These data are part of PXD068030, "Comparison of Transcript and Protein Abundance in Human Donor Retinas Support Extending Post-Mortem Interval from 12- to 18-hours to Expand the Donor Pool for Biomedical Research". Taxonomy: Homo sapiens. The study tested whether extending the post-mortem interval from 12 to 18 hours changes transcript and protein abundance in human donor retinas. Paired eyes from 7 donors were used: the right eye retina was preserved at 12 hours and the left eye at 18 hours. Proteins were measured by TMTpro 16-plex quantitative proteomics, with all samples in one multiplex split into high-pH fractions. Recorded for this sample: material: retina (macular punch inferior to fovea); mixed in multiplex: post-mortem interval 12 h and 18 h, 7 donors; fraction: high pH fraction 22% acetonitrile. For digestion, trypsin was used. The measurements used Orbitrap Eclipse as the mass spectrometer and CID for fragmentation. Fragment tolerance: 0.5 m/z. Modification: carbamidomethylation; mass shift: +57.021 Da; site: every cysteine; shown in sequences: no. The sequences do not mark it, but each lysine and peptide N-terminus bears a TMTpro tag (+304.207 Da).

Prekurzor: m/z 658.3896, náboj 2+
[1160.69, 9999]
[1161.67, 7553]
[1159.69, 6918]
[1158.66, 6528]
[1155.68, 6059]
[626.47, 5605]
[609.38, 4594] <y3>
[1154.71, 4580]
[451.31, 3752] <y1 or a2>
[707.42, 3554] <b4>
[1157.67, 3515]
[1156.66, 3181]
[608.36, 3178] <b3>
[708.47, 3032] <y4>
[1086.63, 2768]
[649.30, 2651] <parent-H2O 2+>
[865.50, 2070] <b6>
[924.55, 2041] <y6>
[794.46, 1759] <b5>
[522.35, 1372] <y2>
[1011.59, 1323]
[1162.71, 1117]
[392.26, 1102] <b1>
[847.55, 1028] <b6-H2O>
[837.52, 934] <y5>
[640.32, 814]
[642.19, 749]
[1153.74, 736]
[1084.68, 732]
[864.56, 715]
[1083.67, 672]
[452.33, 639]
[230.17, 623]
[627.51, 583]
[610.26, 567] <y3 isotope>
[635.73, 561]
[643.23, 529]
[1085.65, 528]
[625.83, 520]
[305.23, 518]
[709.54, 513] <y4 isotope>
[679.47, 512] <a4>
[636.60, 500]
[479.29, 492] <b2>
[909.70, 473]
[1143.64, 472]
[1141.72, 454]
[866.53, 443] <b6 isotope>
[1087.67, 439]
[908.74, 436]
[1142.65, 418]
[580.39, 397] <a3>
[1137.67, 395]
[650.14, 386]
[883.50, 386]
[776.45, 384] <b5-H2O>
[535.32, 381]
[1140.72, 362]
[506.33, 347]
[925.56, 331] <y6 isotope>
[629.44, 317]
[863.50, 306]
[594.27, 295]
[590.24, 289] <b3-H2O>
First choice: SSEVSAK - 0.99
Modifications: only the fixed ones; Chemical formula: C44[13C]14H100N10[15N]4O19; Bond coverage: 6 of 6; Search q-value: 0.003; Source protein: Tripeptidyl-peptidase 2 (TPP2, P29144); Residues: 681-687